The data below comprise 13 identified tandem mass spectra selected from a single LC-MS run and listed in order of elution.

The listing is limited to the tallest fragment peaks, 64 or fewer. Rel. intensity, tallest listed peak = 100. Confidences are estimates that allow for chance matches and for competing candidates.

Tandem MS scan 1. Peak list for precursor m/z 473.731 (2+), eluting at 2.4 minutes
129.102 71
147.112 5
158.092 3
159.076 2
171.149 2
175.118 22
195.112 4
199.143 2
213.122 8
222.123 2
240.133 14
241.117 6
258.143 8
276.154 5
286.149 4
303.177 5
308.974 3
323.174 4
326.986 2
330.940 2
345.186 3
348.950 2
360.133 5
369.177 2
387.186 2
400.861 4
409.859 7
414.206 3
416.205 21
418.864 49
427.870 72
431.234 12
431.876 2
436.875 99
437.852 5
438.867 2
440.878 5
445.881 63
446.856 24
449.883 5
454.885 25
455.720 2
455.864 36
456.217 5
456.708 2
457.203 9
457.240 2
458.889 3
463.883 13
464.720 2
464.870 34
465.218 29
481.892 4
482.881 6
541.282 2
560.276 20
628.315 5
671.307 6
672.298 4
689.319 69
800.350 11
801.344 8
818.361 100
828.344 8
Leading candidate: KEEQEQR
Probability correct: 0.95
Alternatives: -
Fragment ions:
- y1-NH3, 158.092
- y1, 175.118
- b2-H2O, 240.133
- b2-NH3, 241.117
- b2, 258.143
- y2-NH3, 286.149
- y2, 303.177
- b3-H2O, 369.177
- b3, 387.186
- y3-H2O, 414.206
- prec-NH3++, 465.218
- y4, 560.276
- y5-H2O, 671.307
- y5-NH3, 672.298
- y5, 689.319
- y6-H2O, 800.350
- y6, 818.361

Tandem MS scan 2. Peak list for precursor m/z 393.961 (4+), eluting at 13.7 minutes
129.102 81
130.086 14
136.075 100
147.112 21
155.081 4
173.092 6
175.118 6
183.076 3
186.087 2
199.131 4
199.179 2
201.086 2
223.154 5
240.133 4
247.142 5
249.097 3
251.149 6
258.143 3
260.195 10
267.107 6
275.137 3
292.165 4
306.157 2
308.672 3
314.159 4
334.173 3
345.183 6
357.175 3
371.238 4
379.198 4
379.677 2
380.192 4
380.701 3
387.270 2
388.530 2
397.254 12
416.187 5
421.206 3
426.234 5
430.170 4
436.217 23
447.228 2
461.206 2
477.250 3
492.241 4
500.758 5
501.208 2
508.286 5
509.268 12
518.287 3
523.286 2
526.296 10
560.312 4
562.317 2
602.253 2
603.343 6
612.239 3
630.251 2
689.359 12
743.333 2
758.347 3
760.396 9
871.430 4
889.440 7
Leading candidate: KPEAPPPKEPEPEK
Probability correct: 0.90
Alternatives: -
Fragment ions:
- y1-H2O, 129.102
- y1-NH3, 130.086
- y1, 147.112
- y2-H2O, 258.143
- b4, 426.234
- y8++, 477.250
- b5, 523.286
Likely also present: YKEAYEHIK (3+, m/z 394.20): y2 260.195, b2 292.165, y3 397.254, b3 421.206, y4 526.296, y5 689.359, y6 760.396, y7 889.440

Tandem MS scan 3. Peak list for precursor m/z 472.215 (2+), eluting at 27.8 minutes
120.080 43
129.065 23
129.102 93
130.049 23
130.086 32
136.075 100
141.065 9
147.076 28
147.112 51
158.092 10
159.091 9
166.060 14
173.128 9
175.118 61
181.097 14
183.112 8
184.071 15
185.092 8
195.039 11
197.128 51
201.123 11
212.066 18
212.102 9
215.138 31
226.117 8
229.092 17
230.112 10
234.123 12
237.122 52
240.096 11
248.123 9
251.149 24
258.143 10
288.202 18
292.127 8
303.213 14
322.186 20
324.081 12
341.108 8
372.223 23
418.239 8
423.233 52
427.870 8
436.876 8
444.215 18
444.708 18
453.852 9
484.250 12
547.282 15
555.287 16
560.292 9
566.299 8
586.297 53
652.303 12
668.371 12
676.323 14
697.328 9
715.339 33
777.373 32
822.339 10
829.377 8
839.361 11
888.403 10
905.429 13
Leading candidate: NNEYTFR
Probability correct: 0.99
Alternatives: -
Fragment ions:
- F immonium, 120.080
- Y immonium, 136.075
- y1-NH3, 158.092
- y1, 175.118
- b2-NH3, 212.066
- b2, 229.092
- y2, 322.186
- b3-NH3, 341.108
- y3, 423.233
- y4, 586.297
- y5-H2O, 697.328
- y5, 715.339
- y6, 829.377

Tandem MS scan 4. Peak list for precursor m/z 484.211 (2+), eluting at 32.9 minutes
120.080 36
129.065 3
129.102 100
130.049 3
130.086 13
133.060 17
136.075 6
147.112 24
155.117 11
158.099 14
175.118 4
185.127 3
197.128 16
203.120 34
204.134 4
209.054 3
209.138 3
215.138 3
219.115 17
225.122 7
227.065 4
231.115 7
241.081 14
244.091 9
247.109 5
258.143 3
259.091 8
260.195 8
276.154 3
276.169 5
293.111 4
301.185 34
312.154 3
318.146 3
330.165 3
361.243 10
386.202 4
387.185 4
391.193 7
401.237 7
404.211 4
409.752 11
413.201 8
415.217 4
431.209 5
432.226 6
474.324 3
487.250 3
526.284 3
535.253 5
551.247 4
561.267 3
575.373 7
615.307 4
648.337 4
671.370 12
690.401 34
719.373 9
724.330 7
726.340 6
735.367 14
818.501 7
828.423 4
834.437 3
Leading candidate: DQYEMPGK
Probability correct: 0.99
Alternatives: -
Fragment ions:
- y1-H2O, 129.102
- y1-NH3, 130.086
- Y immonium, 136.075
- y1, 147.112
- y2, 204.134
- b2-NH3, 227.065
- b2, 244.091
- y3, 301.185
- y4, 432.226
- y5, 561.267
- y6, 724.330
Likely also present: M(+15.99)VALMQEK (2+, m/z 483.24): b2 247.109, y2 276.154, b3 318.146, y3 404.211, y4 535.253, y5 648.337, y6 719.373

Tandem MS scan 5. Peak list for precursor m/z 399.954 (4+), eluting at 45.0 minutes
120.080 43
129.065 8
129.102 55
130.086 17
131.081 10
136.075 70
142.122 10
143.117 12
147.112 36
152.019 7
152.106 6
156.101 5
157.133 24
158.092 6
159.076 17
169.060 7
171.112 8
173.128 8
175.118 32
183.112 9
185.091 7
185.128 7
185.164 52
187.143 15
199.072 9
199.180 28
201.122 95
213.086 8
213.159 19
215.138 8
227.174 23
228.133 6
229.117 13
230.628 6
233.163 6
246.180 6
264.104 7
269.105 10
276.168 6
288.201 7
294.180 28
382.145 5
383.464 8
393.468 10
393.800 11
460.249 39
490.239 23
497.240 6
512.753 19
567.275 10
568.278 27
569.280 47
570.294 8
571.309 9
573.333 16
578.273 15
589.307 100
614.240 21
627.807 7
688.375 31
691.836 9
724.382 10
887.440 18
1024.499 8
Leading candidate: LTGAVMHYGNMKFK
Probability correct: 0.99
Alternatives: -
Fragment ions:
- F immonium, 120.080
- y1-H2O, 129.102
- y1-NH3, 130.086
- Y immonium, 136.075
- y1, 147.112
- a2, 187.143
- b2, 215.138
- internal GAV, 228.133
- y2-H2O, 276.168
- y2, 294.180
- y8++, 512.753
- y9++, 578.273
- y10++, 627.807
- y12++, 691.836
- y6, 724.382
- y7, 887.440
- y8, 1024.499

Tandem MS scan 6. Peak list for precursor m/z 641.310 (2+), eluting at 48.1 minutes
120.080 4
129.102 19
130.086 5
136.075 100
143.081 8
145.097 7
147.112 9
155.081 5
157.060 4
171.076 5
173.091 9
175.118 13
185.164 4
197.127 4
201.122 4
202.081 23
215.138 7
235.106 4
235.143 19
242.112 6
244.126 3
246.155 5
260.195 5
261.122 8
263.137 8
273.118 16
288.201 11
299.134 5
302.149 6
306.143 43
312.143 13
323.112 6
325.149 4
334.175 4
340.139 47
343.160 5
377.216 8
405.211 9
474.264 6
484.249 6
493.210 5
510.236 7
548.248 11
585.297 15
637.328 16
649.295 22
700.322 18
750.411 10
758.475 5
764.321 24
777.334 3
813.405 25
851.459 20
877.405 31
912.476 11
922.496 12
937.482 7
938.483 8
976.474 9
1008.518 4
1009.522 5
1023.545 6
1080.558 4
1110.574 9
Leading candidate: AAYVLDTPEM(+15.99)R
Probability correct: 0.99
Alternatives: -
Fragment ions:
- Y immonium, 136.075
- b2, 143.081
- y1, 175.118
- b3, 306.143
- y5++, 325.149
- internal AYV, 334.175
- a4, 377.216
- b4, 405.211
- y4-CH4SO, 484.249
- y4, 548.248
- y5-CH4SO, 585.297
- y5, 649.295
- y6-CH4SO, 700.322
- y6, 764.321
- b8-H2O, 813.405
- y7, 877.405
- y8-CH4SO, 912.476
- y8, 976.474
Likely also present: ATSTATLYVEAR (2+, m/z 641.83): b2 173.091, y2 246.155, y4 474.264, y5 637.328, y6 750.411, y7 851.459, y8 922.496, y9 1023.545, y10 1110.574

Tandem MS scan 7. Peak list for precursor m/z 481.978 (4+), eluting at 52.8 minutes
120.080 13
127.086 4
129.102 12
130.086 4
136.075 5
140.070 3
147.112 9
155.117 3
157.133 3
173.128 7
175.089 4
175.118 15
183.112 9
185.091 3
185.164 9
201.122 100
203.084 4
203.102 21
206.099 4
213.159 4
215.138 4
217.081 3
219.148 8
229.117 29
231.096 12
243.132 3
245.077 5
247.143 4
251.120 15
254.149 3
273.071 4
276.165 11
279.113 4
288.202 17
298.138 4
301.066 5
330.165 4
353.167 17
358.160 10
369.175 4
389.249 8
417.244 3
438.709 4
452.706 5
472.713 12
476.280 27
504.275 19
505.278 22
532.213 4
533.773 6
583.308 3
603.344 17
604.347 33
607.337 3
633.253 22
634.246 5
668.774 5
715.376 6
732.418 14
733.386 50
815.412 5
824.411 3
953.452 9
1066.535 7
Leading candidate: AMLHQEGHMDDALSLTR
Probability correct: 0.90
Alternatives: -
Fragment ions:
- a2, 175.089
- y1, 175.118
- b2, 203.084
- y2, 276.165
- y3, 389.249
- b8++, 452.706
- y4, 476.280
- b11++, 633.253
- b12++, 668.774

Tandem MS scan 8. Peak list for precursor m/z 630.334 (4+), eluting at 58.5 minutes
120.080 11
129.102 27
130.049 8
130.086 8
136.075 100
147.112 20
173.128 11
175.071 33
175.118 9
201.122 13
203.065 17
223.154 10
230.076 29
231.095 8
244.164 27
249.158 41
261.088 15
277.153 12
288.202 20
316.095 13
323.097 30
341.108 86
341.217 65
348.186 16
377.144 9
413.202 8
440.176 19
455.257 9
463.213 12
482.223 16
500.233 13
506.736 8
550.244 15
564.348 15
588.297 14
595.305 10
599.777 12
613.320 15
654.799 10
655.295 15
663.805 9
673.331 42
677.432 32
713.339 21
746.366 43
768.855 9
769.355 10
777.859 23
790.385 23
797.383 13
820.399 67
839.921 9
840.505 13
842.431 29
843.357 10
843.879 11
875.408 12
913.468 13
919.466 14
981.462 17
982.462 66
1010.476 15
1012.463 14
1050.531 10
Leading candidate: KAPVPALYVTEAEVHAPASQSQPK
Probability correct: 0.90
Alternatives: -
Fragment ions:
- y1-H2O, 129.102
- y1-NH3, 130.086
- Y immonium, 136.075
- y1, 147.112
- y2, 244.164
- y8-NH3++, 413.202
- b6, 564.348
- b7, 677.432
- y15++, 790.385
- y16++, 839.921
- y8, 842.431
- y9, 913.468
- y10, 1050.531
Likely also present: DSMEVQWHEPVSDGGSK (3+, m/z 629.94): b2 203.065, y4 348.186, y5 463.213, y6 550.244, y8 746.366, y9 875.408, y10 1012.463

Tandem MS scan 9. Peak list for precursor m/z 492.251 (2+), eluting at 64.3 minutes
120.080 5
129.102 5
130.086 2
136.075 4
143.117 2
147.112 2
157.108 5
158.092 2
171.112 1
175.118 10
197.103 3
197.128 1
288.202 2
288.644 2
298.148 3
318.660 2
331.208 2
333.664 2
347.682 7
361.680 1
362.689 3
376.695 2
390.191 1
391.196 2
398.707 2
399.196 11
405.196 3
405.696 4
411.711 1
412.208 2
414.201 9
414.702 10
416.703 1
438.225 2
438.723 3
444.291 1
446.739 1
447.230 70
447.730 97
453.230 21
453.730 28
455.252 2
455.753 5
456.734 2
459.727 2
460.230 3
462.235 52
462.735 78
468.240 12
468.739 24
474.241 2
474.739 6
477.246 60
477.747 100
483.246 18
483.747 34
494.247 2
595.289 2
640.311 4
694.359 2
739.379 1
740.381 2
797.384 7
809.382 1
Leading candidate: RSGHEEIR
Probability correct: 0.90
Alternatives: -
Fragment ions:
- y1-H2O, 157.108
- y1-NH3, 158.092
- y1, 175.118
- y2, 288.202
- y5-NH3++, 333.664
- y6-H2O++, 361.680
- b7++, 405.196
- y7-NH3++, 405.696
- y7++, 414.201
- b4, 438.225
- prec-H2O++, 483.246
- prec-NH3++, 483.747
- b7, 809.382

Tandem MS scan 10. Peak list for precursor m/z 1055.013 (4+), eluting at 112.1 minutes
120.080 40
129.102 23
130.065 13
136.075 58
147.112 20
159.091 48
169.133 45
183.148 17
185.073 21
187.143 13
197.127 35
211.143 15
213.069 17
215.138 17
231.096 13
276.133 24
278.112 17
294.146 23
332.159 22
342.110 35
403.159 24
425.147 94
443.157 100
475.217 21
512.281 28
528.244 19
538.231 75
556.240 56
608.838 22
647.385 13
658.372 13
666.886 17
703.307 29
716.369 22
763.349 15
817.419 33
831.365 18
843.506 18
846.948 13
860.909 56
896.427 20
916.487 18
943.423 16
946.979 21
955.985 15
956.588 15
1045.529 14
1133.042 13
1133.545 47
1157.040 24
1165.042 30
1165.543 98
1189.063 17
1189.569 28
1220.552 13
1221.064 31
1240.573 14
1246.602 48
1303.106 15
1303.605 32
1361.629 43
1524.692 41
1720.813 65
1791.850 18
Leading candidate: IPGPPGKPVIYNVTSDGMSLTWDAPVYDGGSEVTGFHVEK
Probability correct: 0.90
Alternatives: -
Fragment ions:
- F immonium, 120.080
- y1-H2O, 129.102
- Y immonium, 136.075
- y1, 147.112
- W immonium, 159.091
- internal PV-CO, 169.133
- a2, 183.148
- internal LT-CO, 187.143
- internal PV, 197.127
- b2, 211.143
- internal LT, 215.138
- internal YN, 278.112
- internal TWD, 403.159
- internal PVYD, 475.217
- y4, 512.281
- b12-NH3++, 608.838
- b7, 647.385
- b13-NH3++, 658.372
- b13++, 666.886
- y6, 716.369
- y7, 817.419
- b9, 843.506
- b17++, 846.948
- y16++, 860.909
- y17++, 896.427
- y8, 916.487
- b19-H2O++, 946.979
- b19++, 955.985
- b10, 956.588
- y9, 1045.529
- y12, 1246.602
- y13, 1361.629
- y14, 1524.692
- y16, 1720.813
- y17, 1791.850

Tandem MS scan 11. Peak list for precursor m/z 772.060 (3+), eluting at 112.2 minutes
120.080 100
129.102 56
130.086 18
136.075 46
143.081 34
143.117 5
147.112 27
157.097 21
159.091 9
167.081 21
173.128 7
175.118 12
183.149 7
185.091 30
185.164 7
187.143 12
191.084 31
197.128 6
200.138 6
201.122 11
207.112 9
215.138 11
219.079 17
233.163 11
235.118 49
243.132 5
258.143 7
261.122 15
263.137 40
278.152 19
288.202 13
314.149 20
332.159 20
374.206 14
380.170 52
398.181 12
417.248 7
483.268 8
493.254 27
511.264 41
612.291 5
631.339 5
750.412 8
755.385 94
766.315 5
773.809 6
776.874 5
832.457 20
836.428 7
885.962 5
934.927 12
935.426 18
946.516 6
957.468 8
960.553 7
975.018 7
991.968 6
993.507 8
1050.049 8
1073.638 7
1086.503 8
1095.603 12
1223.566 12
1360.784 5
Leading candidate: SMFGPSAEFTSVLKPIFAQEK
Probability correct: 0.90
Alternatives: -
Fragment ions:
- F immonium, 120.080
- y1-H2O, 129.102
- y1-NH3, 130.086
- y1, 147.112
- a2, 191.084
- b2, 219.079
- y2-H2O, 258.143
- y7, 832.457
- y17++, 946.516
- y8, 960.553
- y18++, 975.018
- y9, 1073.638
- y12, 1360.784

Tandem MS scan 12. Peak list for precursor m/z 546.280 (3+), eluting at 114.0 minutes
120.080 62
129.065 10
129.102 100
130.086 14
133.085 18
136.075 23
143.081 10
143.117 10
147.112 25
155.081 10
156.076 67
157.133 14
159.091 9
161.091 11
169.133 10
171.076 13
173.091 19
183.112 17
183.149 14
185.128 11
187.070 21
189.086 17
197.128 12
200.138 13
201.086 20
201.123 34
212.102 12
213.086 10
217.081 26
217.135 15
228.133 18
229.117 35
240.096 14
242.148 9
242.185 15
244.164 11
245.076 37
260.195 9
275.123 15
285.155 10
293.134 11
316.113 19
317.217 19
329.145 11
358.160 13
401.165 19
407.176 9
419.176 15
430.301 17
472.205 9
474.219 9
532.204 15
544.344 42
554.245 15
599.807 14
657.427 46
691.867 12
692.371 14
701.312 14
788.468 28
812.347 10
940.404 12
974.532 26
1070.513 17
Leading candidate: STETMIGEMINLGLK
Probability correct: 0.99
Alternatives: -
Fragment ions:
- y1-H2O, 129.102
- y1-NH3, 130.086
- y1, 147.112
- a2, 161.091
- b2-H2O, 171.076
- b2, 189.086
- y2-H2O, 242.185
- y2, 260.195
- internal NLG, 285.155
- y3, 317.217
- b4-H2O, 401.165
- b4, 419.176
- y4, 430.301
- b5-H2O, 532.204
- y5, 544.344
- y6, 657.427
- y7, 788.468
- y9, 974.532

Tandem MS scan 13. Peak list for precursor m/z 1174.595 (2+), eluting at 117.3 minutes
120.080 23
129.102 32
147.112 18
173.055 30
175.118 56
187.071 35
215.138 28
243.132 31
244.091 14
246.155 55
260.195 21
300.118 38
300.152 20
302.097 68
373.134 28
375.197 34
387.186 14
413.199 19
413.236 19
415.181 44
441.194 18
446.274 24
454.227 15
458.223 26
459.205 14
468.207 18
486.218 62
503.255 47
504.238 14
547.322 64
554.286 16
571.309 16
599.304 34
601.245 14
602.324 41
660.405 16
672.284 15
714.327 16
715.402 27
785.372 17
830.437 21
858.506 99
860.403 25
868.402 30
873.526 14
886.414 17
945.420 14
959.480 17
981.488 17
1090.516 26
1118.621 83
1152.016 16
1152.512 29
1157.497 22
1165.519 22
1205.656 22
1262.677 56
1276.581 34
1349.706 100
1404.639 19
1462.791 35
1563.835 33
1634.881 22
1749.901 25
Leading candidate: GDEIALDATISGSPYPTITWIK
Probability correct: 0.99
Alternatives: -
Fragment ions:
- y1-H2O, 129.102
- y1, 147.112
- b2, 173.055
- internal DA, 187.071
- internal TI, 215.138
- internal EI, 243.132
- y2, 260.195
- internal ALD, 300.152
- b3, 302.097
- a4, 387.186
- internal IALD, 413.236
- b4, 415.181
- y3, 446.274
- a5, 458.223
- b5-H2O, 468.207
- b5, 486.218
- y4, 547.322
- a6, 571.309
- b6, 599.304
- y5, 660.405
- b7, 714.327
- b8, 785.372
- y7, 858.506
- b9-H2O, 868.402
- b9, 886.414
- b10-H2O, 981.488
- y9, 1118.621
- y10, 1205.656
- y11, 1262.677
- y12, 1349.706
- y13, 1462.791
- y14, 1563.835
- y15, 1634.881
- y16, 1749.901

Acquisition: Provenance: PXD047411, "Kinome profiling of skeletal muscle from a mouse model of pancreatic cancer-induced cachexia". The sample comes from Mus musculus. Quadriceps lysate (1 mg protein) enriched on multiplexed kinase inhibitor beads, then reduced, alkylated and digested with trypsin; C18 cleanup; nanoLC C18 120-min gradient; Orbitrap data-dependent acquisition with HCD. Conditions of this sample: strain: C57BL/6J; material: quadriceps muscle; extract: multiplexed kinase inhibitor bead enrichment. The proteins had been digested by trypsin. The mass spectrometer used was Q Exactive HF, with HCD as the fragmentation method.